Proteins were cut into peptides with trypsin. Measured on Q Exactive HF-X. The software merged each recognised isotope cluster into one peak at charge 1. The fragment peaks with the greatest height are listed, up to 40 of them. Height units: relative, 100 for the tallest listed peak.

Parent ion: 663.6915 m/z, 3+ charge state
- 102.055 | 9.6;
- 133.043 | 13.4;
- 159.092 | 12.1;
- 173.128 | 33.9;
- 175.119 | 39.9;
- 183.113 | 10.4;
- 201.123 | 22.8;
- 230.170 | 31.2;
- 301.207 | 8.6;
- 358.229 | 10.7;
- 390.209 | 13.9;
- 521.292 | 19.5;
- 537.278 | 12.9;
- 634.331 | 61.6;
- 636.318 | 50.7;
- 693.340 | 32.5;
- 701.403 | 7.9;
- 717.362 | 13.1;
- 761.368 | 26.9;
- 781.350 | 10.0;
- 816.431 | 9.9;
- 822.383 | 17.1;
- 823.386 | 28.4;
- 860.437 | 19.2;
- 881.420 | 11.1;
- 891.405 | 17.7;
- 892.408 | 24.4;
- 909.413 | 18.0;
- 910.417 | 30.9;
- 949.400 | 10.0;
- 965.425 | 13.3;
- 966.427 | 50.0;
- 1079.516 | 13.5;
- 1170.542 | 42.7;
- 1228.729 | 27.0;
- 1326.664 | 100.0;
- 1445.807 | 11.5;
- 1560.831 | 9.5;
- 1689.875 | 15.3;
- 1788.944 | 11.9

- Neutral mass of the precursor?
  Computed: 1988.053 Da. Method: (m/z − 1.00728) × 3.

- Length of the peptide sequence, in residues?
  A total of 15 residues.

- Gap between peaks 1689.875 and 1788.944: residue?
  The match is valine (V): gap 99.069, residue mass 99.068.

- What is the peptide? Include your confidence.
  VTVEDK[+229.1629]DLVNTANWR
Match confidence: 99%

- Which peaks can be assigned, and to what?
  imm(E) 102.055 | imm(W) 159.092 | a2+ 173.128 | y1+ 175.119 | b2-H2O+ 183.113 | b2+ 201.123 | intact tag 230.170 | VEDK[+229.1629] internal 701.403 | EDK[+229.1629]D internal 717.362 | y6+ 761.368 | y7+ 860.437 | y10+ 1445.807 | y11+ 1560.831 | y12+ 1689.875 | y13+ 1788.944

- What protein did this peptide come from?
  Desmocollin-2 (DSC2, Q02487), residues 376 to 390.

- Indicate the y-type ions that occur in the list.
  y1, y6, y7, y10, y11, y12 and y13.

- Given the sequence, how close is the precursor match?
  Calc. m/z 663.6916, error -0.2 ppm.